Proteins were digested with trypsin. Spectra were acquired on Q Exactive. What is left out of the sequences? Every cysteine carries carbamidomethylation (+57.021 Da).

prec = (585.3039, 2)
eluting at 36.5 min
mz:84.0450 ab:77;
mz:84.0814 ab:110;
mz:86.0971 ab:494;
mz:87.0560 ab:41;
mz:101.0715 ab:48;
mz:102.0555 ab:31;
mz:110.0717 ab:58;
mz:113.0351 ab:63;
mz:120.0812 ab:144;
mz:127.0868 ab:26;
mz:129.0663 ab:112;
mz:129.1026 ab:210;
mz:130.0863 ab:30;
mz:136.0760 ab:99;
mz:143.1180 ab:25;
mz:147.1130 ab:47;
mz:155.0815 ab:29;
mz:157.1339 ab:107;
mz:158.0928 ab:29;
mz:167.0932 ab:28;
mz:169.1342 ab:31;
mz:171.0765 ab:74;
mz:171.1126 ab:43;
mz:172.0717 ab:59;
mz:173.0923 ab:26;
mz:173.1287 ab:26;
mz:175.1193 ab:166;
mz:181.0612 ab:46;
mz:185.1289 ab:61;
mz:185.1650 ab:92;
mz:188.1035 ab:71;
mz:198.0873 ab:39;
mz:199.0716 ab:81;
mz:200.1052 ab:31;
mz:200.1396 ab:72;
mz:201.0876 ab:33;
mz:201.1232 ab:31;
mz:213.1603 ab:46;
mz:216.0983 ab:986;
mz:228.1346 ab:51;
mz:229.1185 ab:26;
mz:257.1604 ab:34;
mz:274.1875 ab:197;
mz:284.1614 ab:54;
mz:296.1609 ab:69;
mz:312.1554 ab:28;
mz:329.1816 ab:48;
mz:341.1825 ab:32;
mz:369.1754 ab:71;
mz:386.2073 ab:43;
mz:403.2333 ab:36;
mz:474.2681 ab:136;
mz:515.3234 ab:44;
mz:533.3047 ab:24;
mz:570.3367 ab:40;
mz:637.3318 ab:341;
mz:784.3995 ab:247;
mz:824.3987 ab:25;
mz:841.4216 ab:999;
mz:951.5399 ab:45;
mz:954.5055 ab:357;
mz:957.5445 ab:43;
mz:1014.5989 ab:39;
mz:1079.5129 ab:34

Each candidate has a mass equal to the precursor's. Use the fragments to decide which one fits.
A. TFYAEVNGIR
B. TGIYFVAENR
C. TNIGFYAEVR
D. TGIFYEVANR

TNIGFYAEVR, listed as C.

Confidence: 99%
Interpreted peaks: imm E-H2O = 84.0450 | imm L/I = 86.0971 | imm N = 87.0560 | imm E = 102.0555 | imm F = 120.0812 | imm Y = 136.0760 | int. IG-CO = 143.1180 | y1-NH3 = 158.0928 | int. IG = 171.1126 | int. AE-CO = 173.0923 | y1 = 175.1193 | a2 = 188.1035 | b2-H2O = 198.0873 | b2-NH3 = 199.0716 | int. NI-CO = 200.1396 | int. AE = 201.0876 | int. EV-CO = 201.1232 | b2 = 216.0983 | int. NI = 228.1346 | int. EV = 229.1185 | y2-NH3 = 257.1604 | y2 = 274.1875 | b3-NH3 = 312.1554 | b3 = 329.1816 | b4-NH3 = 369.1754 | b4 = 386.2073 | y3 = 403.2333 | y4 = 474.2681 | y5 = 637.3318 | y6 = 784.3995 | y7-NH3 = 824.3987 | y7 = 841.4216 | y8 = 954.5055